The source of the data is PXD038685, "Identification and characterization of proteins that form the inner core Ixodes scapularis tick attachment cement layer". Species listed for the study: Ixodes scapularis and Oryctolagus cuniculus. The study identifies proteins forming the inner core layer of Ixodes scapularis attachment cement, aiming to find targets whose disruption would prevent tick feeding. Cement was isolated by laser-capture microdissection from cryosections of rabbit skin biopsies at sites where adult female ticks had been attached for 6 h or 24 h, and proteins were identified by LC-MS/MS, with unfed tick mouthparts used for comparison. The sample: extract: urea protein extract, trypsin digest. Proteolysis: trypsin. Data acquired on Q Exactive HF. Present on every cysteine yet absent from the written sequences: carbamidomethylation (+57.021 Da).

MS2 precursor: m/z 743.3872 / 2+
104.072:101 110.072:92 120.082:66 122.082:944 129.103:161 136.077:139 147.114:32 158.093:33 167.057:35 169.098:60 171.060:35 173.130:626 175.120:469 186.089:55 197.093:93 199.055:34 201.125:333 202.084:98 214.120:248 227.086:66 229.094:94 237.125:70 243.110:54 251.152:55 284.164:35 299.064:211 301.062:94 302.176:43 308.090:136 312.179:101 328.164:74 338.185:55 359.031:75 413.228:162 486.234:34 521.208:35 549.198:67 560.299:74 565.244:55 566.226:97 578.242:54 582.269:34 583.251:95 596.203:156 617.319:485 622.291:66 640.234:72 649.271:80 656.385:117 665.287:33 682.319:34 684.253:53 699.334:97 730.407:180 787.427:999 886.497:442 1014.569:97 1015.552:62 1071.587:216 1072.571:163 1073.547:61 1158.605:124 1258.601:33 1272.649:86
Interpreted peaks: y1 +R (175.120), y2 +H (312.179), y3 +T (413.228), y4 +F (560.299), y5 +G (617.319), y6 +L (730.407), y7 +G (787.427), y8 +V (886.497), y10 +GQ (1071.587), y11 +S (1158.605), y12 +N (1272.649), b2 +VN (214.120), b3 +N (328.164), b11 (1073.547), y1-NH3 (158.093), b2-NH3 (197.093), b6-H2O (582.269), b6-NH3 (583.251), b7-NH3 (682.319), int. GQ (186.089), int. NS (202.084), int. NN (229.094), H immonium (110.072), F immonium (120.082)
Suggested sequence: VNNSGQVGLGFTHR - confident, 99%
Mods: none; Calculated mass: 1484.7484 Da; Matched intensity: 48%; Bonds covered: 11 of 13; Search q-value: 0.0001; Source protein: Voltage-dependent anion-selective channel, putative (IscW_ISCW000781, B7P5X8); Species: Ixodes scapularis; Observed mass: 1484.760 Da; Residues the ladder does not order: V1-N2, G5-Q6